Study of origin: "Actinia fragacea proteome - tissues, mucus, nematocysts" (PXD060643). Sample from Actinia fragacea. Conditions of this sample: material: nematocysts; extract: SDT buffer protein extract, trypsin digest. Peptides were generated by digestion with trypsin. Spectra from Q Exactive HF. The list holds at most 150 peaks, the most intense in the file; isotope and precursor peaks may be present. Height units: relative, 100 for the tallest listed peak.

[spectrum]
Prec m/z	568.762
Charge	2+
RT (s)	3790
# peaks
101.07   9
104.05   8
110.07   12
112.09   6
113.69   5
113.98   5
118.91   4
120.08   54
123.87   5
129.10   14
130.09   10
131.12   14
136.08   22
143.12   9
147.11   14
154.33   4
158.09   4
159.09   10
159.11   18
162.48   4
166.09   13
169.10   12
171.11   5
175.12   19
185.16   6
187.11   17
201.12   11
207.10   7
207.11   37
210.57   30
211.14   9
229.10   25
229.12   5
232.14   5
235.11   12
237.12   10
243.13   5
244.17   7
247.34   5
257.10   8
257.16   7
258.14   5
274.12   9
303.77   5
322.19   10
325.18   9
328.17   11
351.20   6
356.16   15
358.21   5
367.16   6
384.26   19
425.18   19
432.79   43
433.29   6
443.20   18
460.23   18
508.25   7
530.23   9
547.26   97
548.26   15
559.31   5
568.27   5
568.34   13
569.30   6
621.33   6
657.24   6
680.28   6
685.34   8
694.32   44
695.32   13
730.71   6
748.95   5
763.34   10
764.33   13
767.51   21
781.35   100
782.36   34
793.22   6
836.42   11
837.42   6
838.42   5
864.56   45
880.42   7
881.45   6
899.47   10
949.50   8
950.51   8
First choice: C[+39.9949]LVSFSNNGR
Assignment confidence: 0.75
Neutral mass: 1135.509 Da
Peak assignments: 175.12: y1 +R; 232.14: y2 +G; 460.23: y4 +NN; 547.26: y5 +S; 694.32: y6 +F; 781.35: y7 +S; 880.42: y8 +V; 257.10: b2 +C[+39.9949]L; 356.16: b3 +V; 443.20: b4 +S; 158.09: y1-NH3; 530.23: y5-NH3; 763.34: y7-H2O; 764.33: y7-NH3; 425.18: b4-H2O; 229.10: a2; 328.17: a3; 159.11: int(VS-CO); 169.10: int(VS-H2O); 187.11: int(VS); 207.11: int(SF-CO); 235.11: int(SF); 112.09: imm R-NH3; 120.08: imm F; 548.26: y5 iso1; 695.32: y6 iso1; 782.36: y7 iso1